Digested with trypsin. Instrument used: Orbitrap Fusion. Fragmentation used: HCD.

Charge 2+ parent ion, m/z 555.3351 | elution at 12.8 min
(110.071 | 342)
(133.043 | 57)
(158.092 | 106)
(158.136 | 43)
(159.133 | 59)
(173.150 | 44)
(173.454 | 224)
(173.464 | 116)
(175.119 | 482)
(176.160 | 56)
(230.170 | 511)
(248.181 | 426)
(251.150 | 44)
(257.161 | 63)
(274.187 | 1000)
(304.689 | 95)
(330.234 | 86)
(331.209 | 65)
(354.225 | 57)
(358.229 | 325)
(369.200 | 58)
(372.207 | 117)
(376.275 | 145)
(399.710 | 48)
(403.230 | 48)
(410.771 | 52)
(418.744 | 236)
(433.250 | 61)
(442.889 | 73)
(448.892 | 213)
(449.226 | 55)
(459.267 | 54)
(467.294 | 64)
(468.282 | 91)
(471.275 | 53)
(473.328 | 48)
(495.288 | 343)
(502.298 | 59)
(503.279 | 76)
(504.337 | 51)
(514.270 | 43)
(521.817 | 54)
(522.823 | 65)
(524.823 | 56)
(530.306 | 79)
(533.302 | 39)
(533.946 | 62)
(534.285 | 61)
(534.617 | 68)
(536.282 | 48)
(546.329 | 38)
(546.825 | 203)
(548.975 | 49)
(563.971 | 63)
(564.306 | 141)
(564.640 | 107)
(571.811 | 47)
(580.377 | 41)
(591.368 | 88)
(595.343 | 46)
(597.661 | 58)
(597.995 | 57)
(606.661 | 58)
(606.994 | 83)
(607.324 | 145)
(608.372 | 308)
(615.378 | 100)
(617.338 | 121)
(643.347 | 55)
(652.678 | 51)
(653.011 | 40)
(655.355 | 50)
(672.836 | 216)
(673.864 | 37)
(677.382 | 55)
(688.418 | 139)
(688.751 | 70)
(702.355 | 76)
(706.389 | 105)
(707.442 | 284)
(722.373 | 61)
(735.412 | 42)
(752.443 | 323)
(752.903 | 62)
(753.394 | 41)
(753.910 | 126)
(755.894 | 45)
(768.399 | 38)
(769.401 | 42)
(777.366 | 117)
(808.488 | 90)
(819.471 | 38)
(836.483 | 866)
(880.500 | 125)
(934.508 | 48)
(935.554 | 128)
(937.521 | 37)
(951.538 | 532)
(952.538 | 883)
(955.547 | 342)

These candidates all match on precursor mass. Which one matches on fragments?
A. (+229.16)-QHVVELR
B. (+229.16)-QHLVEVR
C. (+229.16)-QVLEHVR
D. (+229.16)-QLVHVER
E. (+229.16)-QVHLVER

Choice B ((+229.16)-QHLVEVR). b and y ions matched: 7 for A, 15 for B, 8 for C, 8 for D and 8 for E.

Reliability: very strong, 99%
Assigned peaks: 175.119: y1 +R | 274.187: y2 +V | 403.230: y3 +E | 502.298: y4 +V | 615.378: y5 +L | 752.443: y6 +H | 358.229: b1 +(+229.16)-Q | 495.288: b2 +H | 608.372: b3 +L | 707.442: b4 +V | 354.225: b4(2+) | 836.483: b5 +E | 418.744: b5(2+) | 935.554: b6 +V | 468.282: b6(2+) | 158.092: y1-17 | 257.161: y2-17 | 735.412: y6-17 | 330.234: a1 | 467.294: a2 | 580.377: a3 | 808.488: a5 | 546.329: precursor-18(2+) | 546.825: precursor-17(2+) | 251.150: int HL | 110.071: immonium H | 230.170: whole tag